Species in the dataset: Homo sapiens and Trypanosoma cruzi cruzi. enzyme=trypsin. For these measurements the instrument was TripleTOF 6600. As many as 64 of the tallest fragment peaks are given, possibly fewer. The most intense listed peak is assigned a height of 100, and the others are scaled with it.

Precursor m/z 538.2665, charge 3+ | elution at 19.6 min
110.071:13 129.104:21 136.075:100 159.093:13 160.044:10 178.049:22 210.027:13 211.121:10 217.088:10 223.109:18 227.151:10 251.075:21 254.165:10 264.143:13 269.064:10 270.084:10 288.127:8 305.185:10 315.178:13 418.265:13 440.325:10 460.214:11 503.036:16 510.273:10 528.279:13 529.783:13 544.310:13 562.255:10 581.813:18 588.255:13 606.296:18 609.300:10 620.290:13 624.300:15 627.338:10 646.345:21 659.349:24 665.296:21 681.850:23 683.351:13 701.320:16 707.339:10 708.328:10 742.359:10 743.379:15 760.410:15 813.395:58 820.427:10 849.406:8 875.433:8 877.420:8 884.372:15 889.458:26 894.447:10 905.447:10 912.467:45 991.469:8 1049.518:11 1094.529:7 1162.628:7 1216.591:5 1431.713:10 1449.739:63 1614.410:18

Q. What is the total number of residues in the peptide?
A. Residue count: 14.

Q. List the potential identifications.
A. YSAELHVAHWNSAK 99%

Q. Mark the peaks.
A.
136.08,Imm-Y
1449.74,y13
813.40,y7
912.47,y8
681.85,y12(2+)
223.11,a2
581.81,y10(2+)
701.32,b6
110.07,Imm-H
159.09,Imm-W
1049.52,y9
742.36,y6
1431.71,y13-18
305.19,y3
894.45,y8-18
1162.63,y10

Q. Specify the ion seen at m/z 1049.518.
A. m/z: 1049.518 | Ion: y9 | Description: the last 9 residues (HVAHWNSAK), charge 1+